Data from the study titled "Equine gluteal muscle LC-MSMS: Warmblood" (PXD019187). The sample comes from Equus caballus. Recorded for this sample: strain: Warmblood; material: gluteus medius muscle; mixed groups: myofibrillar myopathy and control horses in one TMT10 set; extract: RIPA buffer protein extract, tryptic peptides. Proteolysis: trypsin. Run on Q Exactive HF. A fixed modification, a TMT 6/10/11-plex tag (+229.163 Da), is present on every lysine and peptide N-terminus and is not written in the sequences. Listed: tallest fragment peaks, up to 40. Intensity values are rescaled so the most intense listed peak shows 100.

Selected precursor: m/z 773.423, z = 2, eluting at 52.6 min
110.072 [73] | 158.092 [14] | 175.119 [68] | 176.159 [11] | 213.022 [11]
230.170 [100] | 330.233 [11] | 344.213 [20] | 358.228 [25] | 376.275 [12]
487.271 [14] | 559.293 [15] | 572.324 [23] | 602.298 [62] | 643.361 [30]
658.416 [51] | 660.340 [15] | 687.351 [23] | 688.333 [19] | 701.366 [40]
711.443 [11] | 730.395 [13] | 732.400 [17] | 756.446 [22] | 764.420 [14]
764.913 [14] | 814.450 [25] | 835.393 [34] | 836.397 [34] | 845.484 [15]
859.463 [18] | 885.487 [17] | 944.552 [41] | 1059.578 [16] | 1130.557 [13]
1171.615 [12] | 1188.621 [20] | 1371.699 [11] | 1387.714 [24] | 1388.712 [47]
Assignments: 175.119: y1 +R | 732.400: y7 | 845.484: y8 +I | 944.552: y9 +V | 1059.578: y10 +D | 1188.621: y11 +E | 358.228: b1 +Q | 487.271: b2 +E | 602.298: b3 +D | 701.366: b4 +V | 814.450: b5 +I | 885.487: b6 +A | 1171.615: b9 +TAN | 158.092: y1-NH3 | 330.233: a1 | 764.420: prec-H2O²⁺ | 764.913: prec-NH3²⁺ | 230.170: whole tag
Proposed peptides: {"QEDVIATANLSR": "99%"}
PTMs: only the fixed ones | Chemical formula: C62[13C]4H113N18[15N]O23 | Monoisotopic mass: 1544.8361 Da | Intensity explained: 50% | Residues the ladder does not order: T7-N9, L10-S11
Probably mixed in: NVEDLSGGELQR [z=2] - 572.324: b3 | 687.351: b4 | 859.463: y8 | 1130.557: b9 | 1371.699: b11